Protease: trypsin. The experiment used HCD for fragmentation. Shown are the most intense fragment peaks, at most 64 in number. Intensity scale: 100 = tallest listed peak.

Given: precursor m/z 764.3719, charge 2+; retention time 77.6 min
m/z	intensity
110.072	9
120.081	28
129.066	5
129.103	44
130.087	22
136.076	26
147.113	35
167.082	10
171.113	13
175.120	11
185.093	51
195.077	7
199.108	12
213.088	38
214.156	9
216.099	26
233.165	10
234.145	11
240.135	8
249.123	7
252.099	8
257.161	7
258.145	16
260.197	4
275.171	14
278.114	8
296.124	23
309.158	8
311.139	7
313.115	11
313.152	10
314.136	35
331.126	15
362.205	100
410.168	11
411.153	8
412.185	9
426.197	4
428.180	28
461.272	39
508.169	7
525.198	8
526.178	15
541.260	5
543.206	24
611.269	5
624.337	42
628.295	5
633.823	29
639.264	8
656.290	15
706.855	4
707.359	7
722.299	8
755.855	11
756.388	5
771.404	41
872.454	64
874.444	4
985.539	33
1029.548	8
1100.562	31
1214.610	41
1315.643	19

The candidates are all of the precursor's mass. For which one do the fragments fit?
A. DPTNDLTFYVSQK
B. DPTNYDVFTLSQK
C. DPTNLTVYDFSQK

Option A.

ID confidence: firm, 99%
Marked peaks: 147.11 y1, 275.17 y2, 362.21 y3, 461.27 y4, 624.34 y5, 771.40 y6, 872.45 y7, 985.54 y8, 1100.56 y9, 1214.61 y10, 706.86 y12^2, 213.09 b2, 314.14 b3, 428.18 b4, 543.21 b5, 656.29 b6, 129.10 y1-H2O, 130.09 y1-NH3, 257.16 y2-H2O, 258.15 y2-NH3, 195.08 b2-H2O, 296.12 b3-H2O, 410.17 b4-H2O, 411.15 b4-NH3, 525.20 b5-H2O, 526.18 b5-NH3, 639.26 b6-NH3, 185.09 a2, 628.30 a6, 755.86 precursor-NH3^2, 171.11 internal-PT-CO, 199.11 internal-PT, 216.10 internal-TN, 249.12 internal-TF, 311.14 internal-FY, 313.12 internal-TND-H2O, 313.15 internal-PTN, 331.13 internal-TND, 412.19 internal-TFY, 541.26 internal-PTNDL, 120.08 imm F, 136.08 imm Y, 707.36 y12^2 iso1